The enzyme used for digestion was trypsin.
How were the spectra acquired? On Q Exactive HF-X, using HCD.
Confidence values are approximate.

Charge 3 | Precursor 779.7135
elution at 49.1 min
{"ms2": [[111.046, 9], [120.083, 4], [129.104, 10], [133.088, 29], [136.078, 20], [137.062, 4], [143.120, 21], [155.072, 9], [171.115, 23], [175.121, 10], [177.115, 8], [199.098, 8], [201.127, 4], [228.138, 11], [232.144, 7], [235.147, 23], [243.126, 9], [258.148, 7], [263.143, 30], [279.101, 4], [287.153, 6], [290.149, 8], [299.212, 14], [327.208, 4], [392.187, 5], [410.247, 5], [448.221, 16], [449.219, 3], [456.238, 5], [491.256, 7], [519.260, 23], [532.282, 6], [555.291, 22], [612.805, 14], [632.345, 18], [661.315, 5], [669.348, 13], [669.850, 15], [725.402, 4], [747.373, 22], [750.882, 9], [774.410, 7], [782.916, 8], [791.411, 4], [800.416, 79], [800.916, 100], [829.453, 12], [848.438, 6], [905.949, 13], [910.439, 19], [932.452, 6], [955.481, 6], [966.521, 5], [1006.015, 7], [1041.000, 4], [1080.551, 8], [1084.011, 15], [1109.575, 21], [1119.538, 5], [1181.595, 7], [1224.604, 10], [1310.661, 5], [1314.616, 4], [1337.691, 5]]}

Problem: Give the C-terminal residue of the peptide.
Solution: Arginine (R).

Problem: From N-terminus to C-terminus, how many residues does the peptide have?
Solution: Length: 21 residues.

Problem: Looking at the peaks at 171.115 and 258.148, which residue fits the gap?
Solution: Here the gap is 87.033, a match for serine (S) with its residue mass of 87.032.

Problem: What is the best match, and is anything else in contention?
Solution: VASSEFYDKETGLYDLASEGR, firm

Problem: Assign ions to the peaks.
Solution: 120.083 F immonium, 136.078 Y immonium, 143.120 a2, 171.115 b2, 175.121 y1, 232.144 y2, 258.148 b3, 392.187 internal-LYD, 448.221 y4, 519.260 y5, 632.345 y6, 747.373 y7, 910.439 y8, 932.452 y16^2+, 1080.551 y10, 1084.011 y19^2+, 1119.538 y20^2+, 1181.595 y11

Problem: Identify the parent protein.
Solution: Enolase (eno, A0A2R7ZY60, Carnobacterium divergens), residues 243 to 263.

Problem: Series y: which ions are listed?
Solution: y1, y2, y4, y5, y6, y7, y8, y10, y11, y16, y19 and y20.

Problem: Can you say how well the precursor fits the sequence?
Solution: That is an error of +16.2 ppm, since the calculated m/z is 779.7009.

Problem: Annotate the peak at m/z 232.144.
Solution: That peak, m/z 232.144, is y2: the last 2 residues (GR), charge 1+.